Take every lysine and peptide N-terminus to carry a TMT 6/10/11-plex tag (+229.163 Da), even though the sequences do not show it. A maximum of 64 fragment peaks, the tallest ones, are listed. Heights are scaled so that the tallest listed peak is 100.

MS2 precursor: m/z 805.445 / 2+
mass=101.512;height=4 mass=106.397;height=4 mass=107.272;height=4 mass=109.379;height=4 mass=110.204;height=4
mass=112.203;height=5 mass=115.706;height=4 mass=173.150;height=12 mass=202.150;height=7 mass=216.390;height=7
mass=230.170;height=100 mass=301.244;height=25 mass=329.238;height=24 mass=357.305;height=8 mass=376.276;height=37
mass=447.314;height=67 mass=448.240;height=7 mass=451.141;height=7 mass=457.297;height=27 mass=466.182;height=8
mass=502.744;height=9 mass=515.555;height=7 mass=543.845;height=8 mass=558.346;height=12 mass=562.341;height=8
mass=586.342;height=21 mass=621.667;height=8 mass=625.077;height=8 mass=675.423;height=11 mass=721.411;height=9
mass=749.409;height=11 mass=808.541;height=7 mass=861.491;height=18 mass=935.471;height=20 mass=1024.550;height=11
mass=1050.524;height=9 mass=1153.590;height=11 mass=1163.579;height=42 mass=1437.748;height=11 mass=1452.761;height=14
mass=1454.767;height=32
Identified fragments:
y1: 376.276
y2: 447.314
y3: 562.341
y4: 675.423
y6: 861.491
y7: 1024.550
y8: 1153.590
b1: 329.238
b2: 457.297
b3: 586.342
b4: 749.409
b6: 935.471
b8: 1163.579
a1: 301.244
a3: 558.346
a4: 721.411
intact tag: 230.170
Call: VQEYGELDAK [0.99]
Chemical formula: C66[13C]8H118N14[15N]2O23
Theoretical neutral mass: 1608.8765 Da
Matched intensity: 70%
Cleavages seen: 8 of 9
Precursor neutral mass: 1608.875 Da
Order not shown by the fragments: G5-E6

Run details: Origin (species): Canis lupus familiaris. Protein digestion was performed with trypsin. Note that the instrument was Orbitrap Fusion Lumos.